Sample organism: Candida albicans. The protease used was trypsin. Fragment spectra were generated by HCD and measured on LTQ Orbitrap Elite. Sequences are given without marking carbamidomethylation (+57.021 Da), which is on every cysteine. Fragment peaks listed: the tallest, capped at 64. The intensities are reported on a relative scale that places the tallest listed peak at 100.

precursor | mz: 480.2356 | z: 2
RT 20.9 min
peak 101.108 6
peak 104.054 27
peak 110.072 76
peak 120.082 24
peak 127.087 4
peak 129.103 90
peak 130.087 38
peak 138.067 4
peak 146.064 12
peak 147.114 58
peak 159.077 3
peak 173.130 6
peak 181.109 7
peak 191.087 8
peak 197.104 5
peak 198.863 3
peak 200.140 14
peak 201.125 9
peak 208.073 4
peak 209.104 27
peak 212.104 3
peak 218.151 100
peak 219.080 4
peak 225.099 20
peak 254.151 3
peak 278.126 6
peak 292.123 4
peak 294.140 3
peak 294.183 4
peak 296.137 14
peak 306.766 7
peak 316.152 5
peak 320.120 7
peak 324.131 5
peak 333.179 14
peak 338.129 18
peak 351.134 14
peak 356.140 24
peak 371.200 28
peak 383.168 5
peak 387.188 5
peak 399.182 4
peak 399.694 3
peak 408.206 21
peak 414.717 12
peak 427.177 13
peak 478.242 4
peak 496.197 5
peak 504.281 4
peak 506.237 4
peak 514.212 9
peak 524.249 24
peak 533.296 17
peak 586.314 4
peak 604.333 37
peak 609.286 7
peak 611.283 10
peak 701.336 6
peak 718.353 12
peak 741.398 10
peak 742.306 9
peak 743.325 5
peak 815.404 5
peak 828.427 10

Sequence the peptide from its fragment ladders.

The uncharged mass of the precursor at m/z 480.2356 (2+) is 958.457 Da.

Beginning at water plus a proton (19.018), read the y ions from the C-terminus:
y1 147.114: +128.096 = K
y2 218.151: +71.037 = A
y3 333.179: +115.028 = D
y5 533.296: +200.117 = a gap that may be L/I + S, or T + V (this step gives no order)
y6 604.333: +71.037 = A
y7 741.398: +137.065 = H
y8 828.427: +87.029 = S
From the last y ion to the intact peptide (MH+): 131.04 = M

With a proton (1.007) as the starting point, the b ladder from the N-terminus reads:
b2 219.080: +218.073 = a gap that may be A + M(+15.99), or M + S (this step gives no order)
b3 356.140: +137.060 = H
b4 427.177: +71.037 = A
b5 514.212: +87.035 = S

Between the cleavages of b 514.212 and y 333.179, by the precursor mass: 113.08 = L/I

Matched peptide: MSHASIDAK. Calculated mass: 958.454 Da. Telling L from I takes more than these masses.

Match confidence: almost certain, 99%
Peak annotations: 147.114 is y1, 218.151 is y2, 333.179 is y3, 533.296 is y5, 604.333 is y6, 741.398 is y7, 371.200 is y7++, 828.427 is y8, 414.717 is y8++, 219.080 is b2, 356.140 is b3, 427.177 is b4, 514.212 is b5, 129.103 is y1-H2O, 130.087 is y1-NH3, 200.140 is y2-H2O, 201.125 is y2-NH3, 316.152 is y3-NH3, 338.129 is b3-H2O, 496.197 is b5-H2O, 609.286 is b6-H2O, 191.087 is a2, 399.182 is a4, 159.077 is internal AS, 181.109 is internal HA-CO, 197.104 is internal SH-CO, 209.104 is internal HA, 225.099 is internal SH, 278.126 is internal SHA-H2O, 296.137 is internal SHA, 383.168 is internal SHAS, 387.188 is internal ASID, 101.108 is imm K, 104.054 is imm M, 110.072 is imm H